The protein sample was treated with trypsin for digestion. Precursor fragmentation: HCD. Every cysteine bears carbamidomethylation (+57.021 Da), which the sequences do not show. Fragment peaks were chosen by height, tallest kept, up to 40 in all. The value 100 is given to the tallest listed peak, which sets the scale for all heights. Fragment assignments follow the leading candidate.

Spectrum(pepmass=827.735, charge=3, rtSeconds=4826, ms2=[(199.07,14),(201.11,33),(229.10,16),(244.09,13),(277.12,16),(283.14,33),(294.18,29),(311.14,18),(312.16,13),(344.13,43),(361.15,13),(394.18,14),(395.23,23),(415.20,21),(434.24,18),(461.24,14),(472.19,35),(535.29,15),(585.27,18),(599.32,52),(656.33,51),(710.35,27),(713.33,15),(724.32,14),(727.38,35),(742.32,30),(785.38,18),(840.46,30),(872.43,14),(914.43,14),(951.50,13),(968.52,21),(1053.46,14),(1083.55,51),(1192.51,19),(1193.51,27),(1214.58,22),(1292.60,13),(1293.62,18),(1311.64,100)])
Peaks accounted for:
y2	294.18
y3	395.23
y5	599.32
y6	727.38
y7	840.46
y8	968.52
y9	1083.55
y10	1214.58
y11	1311.64
y11++	656.33
b2	311.14
b6	742.32
y6-NH3	710.35
y8-NH3	951.50
b3-H2O	394.18
b6-H2O	724.32
a2	283.14
int PM-CO	201.11
int PM	229.10
int DQ	244.09
int PMD	344.13
int PMDQ	472.19
int PMDQL	585.27
int PMDQLQ	713.33
Proposed sequence: FYTACVLSEVPMDQLQGFTFK (prob. 99%)
Modifications: only the fixed ones | Molecular formula: C114H169N25O33S2 | Precursor neutral mass: 2480.183 Da
Probable co-eluting peptide: LAFELSPDWQVDYESYTWTK, charge 3, m/z 826.73; its peaks: y3 434.24, b4 461.24, y4 535.29, y6 785.38, y7 914.43, y9 1192.51